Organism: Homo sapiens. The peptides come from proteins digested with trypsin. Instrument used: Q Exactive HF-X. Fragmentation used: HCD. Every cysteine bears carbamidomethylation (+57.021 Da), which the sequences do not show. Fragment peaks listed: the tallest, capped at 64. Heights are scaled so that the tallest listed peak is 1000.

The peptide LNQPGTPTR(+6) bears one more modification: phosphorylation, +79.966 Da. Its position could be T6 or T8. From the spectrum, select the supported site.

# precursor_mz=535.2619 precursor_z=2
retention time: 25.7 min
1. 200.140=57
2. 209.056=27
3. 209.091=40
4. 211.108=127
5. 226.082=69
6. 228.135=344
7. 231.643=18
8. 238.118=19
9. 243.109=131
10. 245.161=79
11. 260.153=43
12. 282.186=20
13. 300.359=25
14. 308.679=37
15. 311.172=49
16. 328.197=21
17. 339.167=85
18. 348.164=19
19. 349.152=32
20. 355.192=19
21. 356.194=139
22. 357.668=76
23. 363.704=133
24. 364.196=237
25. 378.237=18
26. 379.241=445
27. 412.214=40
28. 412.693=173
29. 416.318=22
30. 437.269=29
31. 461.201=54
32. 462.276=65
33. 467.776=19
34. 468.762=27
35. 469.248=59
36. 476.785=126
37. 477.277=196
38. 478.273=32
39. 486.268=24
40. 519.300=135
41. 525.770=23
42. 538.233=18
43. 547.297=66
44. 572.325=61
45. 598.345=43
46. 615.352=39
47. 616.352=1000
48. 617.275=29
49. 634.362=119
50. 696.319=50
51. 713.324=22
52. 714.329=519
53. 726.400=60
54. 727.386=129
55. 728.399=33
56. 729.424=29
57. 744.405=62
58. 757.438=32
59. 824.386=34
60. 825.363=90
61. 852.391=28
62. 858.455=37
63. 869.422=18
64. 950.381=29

The site is T6, and the peptide is written LNQPGT(ph)PTR(+6). For y2 at 282.186 and y3 at 379.241, T6 gives a match and placement on T8 gives none.

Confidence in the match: very high, 99%
Fragment annotation: 616.35 y6-H3PO4; 714.33 y6; 379.24 y3; 228.14 b2; 412.69 y7-H2O++; 356.19 b3; 519.30 y5-H3PO4; 243.11 int. NQ; 211.11 b2-NH3; 825.36 y7-NH3; 339.17 b3-NH3; 357.67 y6++; 462.28 y4-H3PO4; 744.41 y7-H3PO4; 200.14 a2; 696.32 y6-H2O; 260.15 y5-H3PO4++; 858.46 y8-H3PO4; 308.68 y6-H3PO4++; 349.15 y6-NH3++; 617.28 y5; 486.27 parent-H3PO4++; 328.20 a3; 282.19 y2; 231.64 y4-H3PO4++